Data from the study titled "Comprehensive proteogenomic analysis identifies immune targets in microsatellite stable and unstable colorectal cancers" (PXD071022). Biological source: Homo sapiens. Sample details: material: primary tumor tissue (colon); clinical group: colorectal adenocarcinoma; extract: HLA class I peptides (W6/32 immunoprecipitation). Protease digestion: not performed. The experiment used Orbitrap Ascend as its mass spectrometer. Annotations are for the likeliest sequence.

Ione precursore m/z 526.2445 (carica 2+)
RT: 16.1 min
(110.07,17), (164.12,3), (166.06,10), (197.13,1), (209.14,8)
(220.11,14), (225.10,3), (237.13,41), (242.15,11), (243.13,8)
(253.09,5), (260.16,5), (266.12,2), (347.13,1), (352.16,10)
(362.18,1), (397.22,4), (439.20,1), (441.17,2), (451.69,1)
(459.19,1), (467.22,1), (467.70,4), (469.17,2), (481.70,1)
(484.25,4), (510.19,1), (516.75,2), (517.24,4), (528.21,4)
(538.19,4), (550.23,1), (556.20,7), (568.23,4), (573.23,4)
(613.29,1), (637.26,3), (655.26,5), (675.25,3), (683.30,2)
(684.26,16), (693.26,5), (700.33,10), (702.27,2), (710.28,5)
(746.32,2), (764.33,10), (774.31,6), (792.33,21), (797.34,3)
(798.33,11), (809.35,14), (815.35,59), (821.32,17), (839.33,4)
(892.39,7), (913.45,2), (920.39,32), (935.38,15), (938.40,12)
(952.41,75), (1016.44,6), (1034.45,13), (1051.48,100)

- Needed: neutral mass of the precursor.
  The neutral mass is 1050.474 Da, from (m/z − 1.00728) × 2.

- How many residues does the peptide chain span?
  It has 9 residues.

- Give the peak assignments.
  imm(H) 110.07, a2 209.14, internal-SH 225.10, b2 237.13, y2-H2O 242.15, y2-NH3 243.13, internal-HD 253.09, y2 260.16, internal-HQ 266.12, b3 352.16, y3 397.22, b4 439.20, internal-SESH 441.17, b8-H2O++ 451.69, y4-NH3 467.22, y8-H2O++ 467.70, internal-HDSE 469.17, y4 484.25, p-H2O++ 517.24, b5-H2O 550.23, b5 568.23, y5 613.29, b6-H2O 637.26, b6 655.26, y6-NH3 683.30, y6 700.33, a7 764.33, b7-H2O 774.31, b7 792.33, y7-H2O 797.34, y7-NH3 798.33, y7 815.35, a8 892.39, b8 920.39, y8-NH3 935.38, y8 952.41, p 1051.48

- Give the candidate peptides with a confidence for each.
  {"VHDSESHQL": 0.99}

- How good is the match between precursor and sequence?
  Theoretical m/z 526.2438; mass error +1.3 ppm.

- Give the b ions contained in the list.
  b2, b3, b4, b5, b6, b7 and b8.

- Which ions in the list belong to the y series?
  y2, y3, y4, y5, y6, y7 and y8.

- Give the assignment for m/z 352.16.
  The signal at m/z 352.16 corresponds to b3, namely the first 3 residues (VHD), charge 1+.